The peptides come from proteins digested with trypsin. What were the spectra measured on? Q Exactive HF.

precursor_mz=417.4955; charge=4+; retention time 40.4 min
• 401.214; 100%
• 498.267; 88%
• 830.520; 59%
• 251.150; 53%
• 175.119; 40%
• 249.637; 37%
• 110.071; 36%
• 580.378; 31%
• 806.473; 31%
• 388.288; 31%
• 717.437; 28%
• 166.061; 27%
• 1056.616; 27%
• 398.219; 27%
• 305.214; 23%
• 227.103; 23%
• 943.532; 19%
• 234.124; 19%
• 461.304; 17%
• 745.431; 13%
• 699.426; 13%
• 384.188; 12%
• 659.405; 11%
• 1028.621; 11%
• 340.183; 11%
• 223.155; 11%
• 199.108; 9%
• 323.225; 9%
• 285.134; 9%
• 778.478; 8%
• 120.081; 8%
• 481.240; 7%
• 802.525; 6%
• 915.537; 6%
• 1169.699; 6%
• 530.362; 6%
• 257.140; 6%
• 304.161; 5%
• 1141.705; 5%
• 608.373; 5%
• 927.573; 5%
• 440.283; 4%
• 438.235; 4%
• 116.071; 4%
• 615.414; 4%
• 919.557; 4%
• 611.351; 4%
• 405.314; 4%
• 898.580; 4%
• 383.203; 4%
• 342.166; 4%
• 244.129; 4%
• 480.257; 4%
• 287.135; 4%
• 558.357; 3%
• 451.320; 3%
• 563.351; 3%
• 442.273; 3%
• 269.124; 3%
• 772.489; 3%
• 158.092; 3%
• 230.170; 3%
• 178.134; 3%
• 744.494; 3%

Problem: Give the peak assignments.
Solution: y1 +R at 175.119 | y2 +E at 304.161 | y3 +P at 401.214 | y4 +P at 498.267 | y4 2+ at 249.637 | y5 +L at 611.351 | b2 +IH at 251.150 | b3 +F at 398.219 | b4 +K(tmtpro) at 830.520 | b5 +P at 927.573 | b6 +E at 1056.616 | b7 +L at 1169.699 | y1-NH3 at 158.092 | y2-NH3 at 287.135 | y3-H2O at 383.203 | y3-NH3 at 384.188 | y4-H2O at 480.257 | y4-NH3 at 481.240 | a2 at 223.155 | a4 at 802.525 | a6 at 1028.621 | a7 at 1141.705 | internal PE-CO at 199.108 | internal PE at 227.103 | internal HF-CO at 257.140 | internal HF at 285.134 | internal K(tmtpro)P at 530.362 | internal FK(tmtpro) at 580.378 | internal K(tmtpro)PE at 659.405 | internal HFK(tmtpro) at 717.437 | internal K(tmtpro)PEL at 772.489 | internal FK(tmtpro)PE at 806.473 | imm H at 110.071 | imm F at 120.081 | tag ion at 305.214

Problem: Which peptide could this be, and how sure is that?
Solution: IHFK(tmtpro)PELPPER
Confidence: 0.99

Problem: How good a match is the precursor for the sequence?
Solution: The computed m/z is 417.4955; the error is therefore +0.1 ppm.

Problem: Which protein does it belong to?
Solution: Amine oxidase [flavin-containing] A (Maoa, P21396), residues 281 to 291.